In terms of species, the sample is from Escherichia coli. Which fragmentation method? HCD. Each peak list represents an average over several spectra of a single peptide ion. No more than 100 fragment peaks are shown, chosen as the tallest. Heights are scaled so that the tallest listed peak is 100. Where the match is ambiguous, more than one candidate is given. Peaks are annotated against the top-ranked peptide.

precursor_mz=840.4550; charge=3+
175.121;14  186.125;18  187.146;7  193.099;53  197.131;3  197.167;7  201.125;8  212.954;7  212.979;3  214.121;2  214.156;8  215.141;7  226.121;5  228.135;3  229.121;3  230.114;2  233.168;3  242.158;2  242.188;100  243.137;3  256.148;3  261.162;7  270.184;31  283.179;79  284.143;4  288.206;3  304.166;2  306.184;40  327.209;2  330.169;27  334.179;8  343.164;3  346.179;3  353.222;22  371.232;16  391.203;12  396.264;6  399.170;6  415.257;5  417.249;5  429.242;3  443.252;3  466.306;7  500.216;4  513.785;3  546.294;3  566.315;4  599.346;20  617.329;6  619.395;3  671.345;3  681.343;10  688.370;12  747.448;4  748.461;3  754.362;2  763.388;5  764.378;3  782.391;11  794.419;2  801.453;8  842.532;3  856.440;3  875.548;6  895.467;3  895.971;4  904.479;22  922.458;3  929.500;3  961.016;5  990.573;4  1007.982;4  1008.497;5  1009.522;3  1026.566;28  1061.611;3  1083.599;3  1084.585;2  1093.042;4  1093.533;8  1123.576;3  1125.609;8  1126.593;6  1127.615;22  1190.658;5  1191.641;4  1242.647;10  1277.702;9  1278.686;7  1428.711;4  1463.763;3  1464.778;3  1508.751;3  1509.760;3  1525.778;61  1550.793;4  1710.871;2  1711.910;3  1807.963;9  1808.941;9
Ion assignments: y1 +R 175.121, y2 +E 304.166, y3 +L 417.249, y4 +E 546.294, y5 +A 617.329, y6 +A 688.370, y7 +L 801.453, y8 +Q 929.500, y9 +P 1026.566, y9^2+ 513.785, y10 +T 1127.615, y11 +D 1242.647, y12 +W 1428.711, y13 +P 1525.778, y13^2+ 763.388, y15 +GK 1710.871, y16 +P 1807.963, y16^2+ 904.479, y17^2+ +I 961.016, y20^2+ +TLD 1125.609, b2 +[+57.0215]-IV 270.184, b3 +T 371.232, b5 +LD 599.346, y6-NH3 671.345, y9-NH3 1009.522, y13-NH3 1508.751, y16-H2O^2+ 895.467, y16-NH3^2+ 895.971, b3-H2O 353.222, b4-H2O 466.306, a2 242.188, int GK 186.125, int TL-CO 187.146, int TL-H2O 197.131, int VT 201.125, int TL 215.141, int PQ 226.121, int LD 229.121, int EL 243.137, int PW-CO 256.148, int PGK 283.179, int PW 284.143, int TLD 330.169, int IPGK 396.264, int PWD 399.170, int VTLD 429.242, int TLDI 443.252, int PWDT 500.216, int PGKPW 566.315, int PGKPWD 681.343, y13-NH3 13C 1509.760, y16 13C 1808.941
First choice: [+57.0215]-IVTLDIPGKPWDTPQLAAELER
Probability: 99%
Modified residues: carbamidomethylation on the N-terminus
Chemical formula: C114H183N29O35
Calculated monoisotopic mass: 2518.3431 Da
Explained intensity: 69%
From protein: Ribosomal RNA large subunit methyltransferase H (rlmH, P0A8I8)
Stretches of unproven order: I1-V2, L4-D5, G8-K9